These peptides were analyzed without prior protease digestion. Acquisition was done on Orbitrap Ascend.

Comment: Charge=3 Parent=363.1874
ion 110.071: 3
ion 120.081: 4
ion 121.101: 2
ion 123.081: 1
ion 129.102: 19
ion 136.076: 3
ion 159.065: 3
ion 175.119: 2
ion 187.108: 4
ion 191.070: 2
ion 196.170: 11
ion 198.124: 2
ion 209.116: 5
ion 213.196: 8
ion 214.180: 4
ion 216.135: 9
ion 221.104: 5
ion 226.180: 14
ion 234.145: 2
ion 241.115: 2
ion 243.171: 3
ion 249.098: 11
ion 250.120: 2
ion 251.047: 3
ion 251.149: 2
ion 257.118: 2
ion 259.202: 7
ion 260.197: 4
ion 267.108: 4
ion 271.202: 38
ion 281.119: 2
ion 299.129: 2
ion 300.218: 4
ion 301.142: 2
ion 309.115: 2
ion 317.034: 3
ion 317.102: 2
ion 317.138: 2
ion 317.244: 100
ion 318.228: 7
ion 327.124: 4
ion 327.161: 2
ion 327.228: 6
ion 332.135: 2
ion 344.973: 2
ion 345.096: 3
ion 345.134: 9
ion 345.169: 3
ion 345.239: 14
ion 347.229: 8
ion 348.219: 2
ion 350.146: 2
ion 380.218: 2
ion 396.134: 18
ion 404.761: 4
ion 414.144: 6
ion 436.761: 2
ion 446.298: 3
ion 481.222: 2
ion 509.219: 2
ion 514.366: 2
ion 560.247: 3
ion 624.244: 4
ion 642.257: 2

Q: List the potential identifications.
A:
- EHM[Oxidation]LDVSKL, 99%

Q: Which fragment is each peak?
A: 260.197 y2+ +KL; 347.229 y3+ +S; 446.298 y4+ +V; 267.108 b2+ +EH; 414.144 b3+ +M[Oxidation]; 642.257 b5+ +LD; 243.171 y2-NH3+; 249.098 b2-H2O+; 350.146 b3-CH4SO+; 396.134 b3-H2O+; 509.219 b4-H2O+; 624.244 b5-H2O+; 110.071 Imm-H